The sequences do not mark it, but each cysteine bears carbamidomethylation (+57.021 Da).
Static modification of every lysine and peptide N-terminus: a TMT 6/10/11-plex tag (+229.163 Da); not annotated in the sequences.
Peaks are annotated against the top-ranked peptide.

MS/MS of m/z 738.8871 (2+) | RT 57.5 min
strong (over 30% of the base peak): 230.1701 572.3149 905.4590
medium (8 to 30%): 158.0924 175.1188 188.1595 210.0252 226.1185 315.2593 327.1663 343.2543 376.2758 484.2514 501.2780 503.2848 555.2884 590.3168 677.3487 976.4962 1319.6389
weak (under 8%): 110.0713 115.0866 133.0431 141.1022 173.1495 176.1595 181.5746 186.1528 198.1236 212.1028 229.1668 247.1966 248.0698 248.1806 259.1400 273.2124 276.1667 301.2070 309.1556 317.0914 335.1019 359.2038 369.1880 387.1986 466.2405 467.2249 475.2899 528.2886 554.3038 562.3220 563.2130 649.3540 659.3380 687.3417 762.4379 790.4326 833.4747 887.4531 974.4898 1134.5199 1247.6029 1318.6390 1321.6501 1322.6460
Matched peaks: [(175.12, "y1 +R"), (276.17, "y2 +T"), (501.28, "y4 +PQ"), (572.31, "y5 +A"), (687.34, "y6 +D"), (887.45, "y8 +SL"), (974.49, "y9 +S"), (1134.52, "y10 +C"), (343.25, "b1 +L"), (503.28, "b2 +C"), (590.32, "b3 +S"), (677.35, "b4 +S"), (790.43, "b5 +L"), (905.46, "b6 +D"), (976.50, "b7 +A"), (158.09, "y1-NH3"), (259.14, "y2-NH3"), (387.20, "y3-NH3"), (484.25, "y4-NH3"), (554.30, "y5-H2O"), (555.29, "y5-NH3"), (659.34, "b4-H2O"), (315.26, "a1"), (475.29, "a2"), (562.32, "a3"), (649.35, "a4"), (762.44, "a5"), (198.12, "internal-PQ-CO"), (226.12, "internal-PQ"), (248.07, "internal-CS"), (309.16, "internal-PQT-H2O"), (317.09, "internal-CSS-H2O"), (327.17, "internal-PQT"), (335.10, "internal-CSS"), (133.04, "C(cam) immonium"), (230.17, "whole tag")]
Putative peptide: LCSSLDAPQTR
Conf.: 0.99
Matched intensity: 77% | Backbone bonds with an ion: 9 of 10 | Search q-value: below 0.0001 | Taxon: Mus musculus

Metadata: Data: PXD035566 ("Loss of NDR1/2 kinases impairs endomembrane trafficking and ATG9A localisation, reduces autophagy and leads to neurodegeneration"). Organism of origin: Mus musculus. Sample conditions: strain: C57BL/6J background; material: hippocampus; time: postnatal day 20; extract: total proteome (phospho-enrichment flow-through), high-pH reversed-phase fraction; tmt mix: 5 control and 5 Ndr1/2 double knockout hippocampi; fraction: high-pH fraction 4. Cleavage enzyme: trypsin. Run on Orbitrap Eclipse, fragmented with HCD.